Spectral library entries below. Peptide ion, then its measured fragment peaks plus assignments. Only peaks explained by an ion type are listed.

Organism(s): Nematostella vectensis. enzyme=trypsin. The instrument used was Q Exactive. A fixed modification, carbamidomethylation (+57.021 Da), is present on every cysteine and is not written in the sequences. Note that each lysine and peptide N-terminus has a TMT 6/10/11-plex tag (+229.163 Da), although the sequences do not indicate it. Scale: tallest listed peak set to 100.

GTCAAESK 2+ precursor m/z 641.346
230.169;100 tag ion
287.190;24 b1
358.264;10 y1-H2O
360.243;8 a2
376.274;20 y1
388.238;15 b2
463.306;36 y2
520.273;9 a3
548.268;16 b3
591.309;9 a4
592.348;17 y3
619.305;18 b4
632.340;25 precursor-H2O^2
662.347;6 a5
663.384;18 y4
690.341;26 b5
734.421;15 y5
791.390;10 a6
819.384;32 b6
894.454;16 y6
906.414;14 b7
995.502;10 y7
Probability correct: 0.99